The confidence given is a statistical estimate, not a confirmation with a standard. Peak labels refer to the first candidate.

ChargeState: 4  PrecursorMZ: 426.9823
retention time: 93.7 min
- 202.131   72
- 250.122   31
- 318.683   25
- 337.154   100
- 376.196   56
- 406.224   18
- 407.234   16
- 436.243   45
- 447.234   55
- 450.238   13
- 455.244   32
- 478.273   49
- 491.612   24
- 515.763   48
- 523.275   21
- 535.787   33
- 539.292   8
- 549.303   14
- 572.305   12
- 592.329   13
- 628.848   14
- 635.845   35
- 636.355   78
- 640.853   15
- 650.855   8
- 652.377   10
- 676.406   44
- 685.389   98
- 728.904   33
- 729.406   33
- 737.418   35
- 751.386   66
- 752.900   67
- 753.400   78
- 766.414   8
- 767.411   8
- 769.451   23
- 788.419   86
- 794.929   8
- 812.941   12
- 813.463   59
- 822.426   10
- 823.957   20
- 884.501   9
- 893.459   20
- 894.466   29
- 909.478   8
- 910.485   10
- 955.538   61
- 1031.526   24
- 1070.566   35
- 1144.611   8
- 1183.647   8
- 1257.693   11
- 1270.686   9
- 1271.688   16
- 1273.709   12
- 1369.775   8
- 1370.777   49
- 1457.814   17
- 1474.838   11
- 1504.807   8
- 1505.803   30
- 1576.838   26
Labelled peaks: 539.29 [y5], 652.38 [y6], 909.48 [y9], 202.13 [z2], 436.24 [z4], 523.28 [z5], 636.36 [z6], 318.68 [z6²⁺], 751.39 [z7], 376.20 [z7²⁺], 822.43 [z8], 893.46 [z9], 447.23 [z9²⁺], 515.76 [z10²⁺], 572.31 [z11²⁺], 628.85 [z12²⁺], 1369.78 [z13], 685.39 [z13²⁺], 728.90 [z14²⁺], 250.12 [c2], 337.15 [c3], 450.24 [c4], 676.41 [c6], 813.46 [c7], 407.23 [c7²⁺], 884.50 [c8], 955.54 [c9], 478.27 [c9²⁺], 1070.57 [c10], 535.79 [c10²⁺], 1183.65 [c11], 592.33 [c11²⁺], 1270.69 [c12], 635.85 [c12²⁺], 752.90 [c14²⁺], 788.42 [c15²⁺], 894.47 [z9+H], 1031.53 [z10+H], 1144.61 [z11+H], 1257.69 [z12+H], 1370.78 [z13+H], 1457.81 [z14+H], 729.41 [z14²⁺+i], 753.40 [c14²⁺+i]
Sequences that fit:
  TMSLILHAADISHPAK: 99%
Formula: C75H125N21O22S | Error: -1.6 ppm | Bond coverage: 13 of 15 | Protein: Dual specificity calcium/calmodulin-dependent 3',5'-cyclic nucleotide phosphodiesterase 1A (Pde1a, Q61481) | Order taken from the database: T1-M2, H13-P14

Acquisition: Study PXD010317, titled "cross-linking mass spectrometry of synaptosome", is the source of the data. The material is from Mus musculus. Cross-linking mass spectrometry with the MS-cleavable cross-linker DSSO was used to map protein-protein interactions and complex architecture in synaptosome and microsome fractions from mouse hippocampus and cerebellum. Each preparation was fractionated by strong cation exchange and the later, higher-charged fractions were analysed by LC-MS. Proteolysis was carried out with trypsin. The instrument in this experiment was LTQ Orbitrap Elite; ions were fragmented by ETD.